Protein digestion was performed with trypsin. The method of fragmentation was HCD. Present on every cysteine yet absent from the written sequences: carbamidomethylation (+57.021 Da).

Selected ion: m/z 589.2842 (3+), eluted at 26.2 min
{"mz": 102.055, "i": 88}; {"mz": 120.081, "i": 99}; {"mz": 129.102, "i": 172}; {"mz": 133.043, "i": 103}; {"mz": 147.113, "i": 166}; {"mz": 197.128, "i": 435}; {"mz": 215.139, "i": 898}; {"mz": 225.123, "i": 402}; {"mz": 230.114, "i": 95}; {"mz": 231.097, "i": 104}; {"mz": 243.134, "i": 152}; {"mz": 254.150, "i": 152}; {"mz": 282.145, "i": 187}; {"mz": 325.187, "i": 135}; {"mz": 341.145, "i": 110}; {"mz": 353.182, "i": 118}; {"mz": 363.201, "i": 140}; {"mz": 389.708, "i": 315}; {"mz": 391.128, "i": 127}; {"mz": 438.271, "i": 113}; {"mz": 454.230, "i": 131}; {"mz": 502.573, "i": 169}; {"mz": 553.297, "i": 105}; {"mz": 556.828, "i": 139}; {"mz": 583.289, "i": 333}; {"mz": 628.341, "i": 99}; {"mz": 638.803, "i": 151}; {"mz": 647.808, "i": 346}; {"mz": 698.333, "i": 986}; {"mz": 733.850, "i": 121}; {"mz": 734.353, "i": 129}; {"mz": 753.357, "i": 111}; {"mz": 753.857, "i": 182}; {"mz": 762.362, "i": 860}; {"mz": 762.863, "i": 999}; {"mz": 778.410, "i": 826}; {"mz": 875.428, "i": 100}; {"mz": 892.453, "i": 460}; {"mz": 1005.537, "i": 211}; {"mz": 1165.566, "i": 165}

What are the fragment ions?
147.113 y1, 438.271 y3, 553.297 y4, 778.410 y6, 389.708 y6(2+), 892.453 y7, 1005.537 y8, 1165.566 y9, 583.289 y9(2+), 647.808 y10(2+), 698.333 y11(2+), 733.850 y12(2+), 762.362 y13(2+), 243.134 b2, 129.102 y1-18, 875.428 y7-17, 638.803 y10-18(2+), 753.357 y13-18(2+), 225.123 b2-18, 282.145 b3-18, 353.182 b4-18, 454.230 b5-18, 102.055 a1, 215.139 a2, 230.114 GAT internal, 231.097 TE internal, 325.187 INP internal, 341.145 PQD internal, 391.128 TEC internal, 133.043 imm C(cam), 734.353 y12(2+) M+1, 753.857 y13-18(2+) M+1, 762.863 y13(2+) M+1

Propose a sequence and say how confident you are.
ELGATECINPQDYKK
ID confidence: 99%

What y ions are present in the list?
y1, y3, y4, y6, y7, y8, y9, y10, y11, y12 and y13.

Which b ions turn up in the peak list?
b2.

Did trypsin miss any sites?
Yes, 1; the enzyme did not cut after K14.

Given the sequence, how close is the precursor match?
The m/z calculates to 589.2857, so the error is -2.5 ppm.